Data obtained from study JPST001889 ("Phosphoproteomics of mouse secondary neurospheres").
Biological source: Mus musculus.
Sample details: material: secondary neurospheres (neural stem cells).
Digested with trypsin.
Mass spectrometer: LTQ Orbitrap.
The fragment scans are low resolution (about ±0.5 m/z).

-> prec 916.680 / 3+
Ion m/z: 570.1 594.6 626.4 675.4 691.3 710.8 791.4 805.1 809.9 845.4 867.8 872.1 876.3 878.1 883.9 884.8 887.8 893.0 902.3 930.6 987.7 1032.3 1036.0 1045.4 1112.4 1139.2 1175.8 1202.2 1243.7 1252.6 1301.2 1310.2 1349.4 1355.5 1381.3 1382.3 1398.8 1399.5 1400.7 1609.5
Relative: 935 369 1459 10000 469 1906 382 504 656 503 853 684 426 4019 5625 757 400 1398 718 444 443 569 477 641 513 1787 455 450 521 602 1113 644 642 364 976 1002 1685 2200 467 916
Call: YAYFNGC(cam)SS(ph)PTAPLS(ph)PM(ox)S(ph)PPGYK
Estimated confidence: fair
Next best: YAYFNGC(cam)S(ph)SPTAPLS(ph)PM(ox)S(ph)PPGYK (speculative)
The fragments leave the site open.
Fragment assignments (first sequence):
1139.2 y9
570.1 y9++
1349.4 y11
675.4 y11++
710.8 y12++
809.9 y14++
893.0 y15++
1175.8 y20++
876.3 b7
1399.5 b12
1609.5 b14
1301.2 b22++
626.4 y11-H3PO4++
887.8 y16-H3PO4++
1032.3 b9-H3PO4
1381.3 b12-H2O
691.3 b12-H2O++
883.9 precursor-H3PO4+++
1400.7 b12 M+1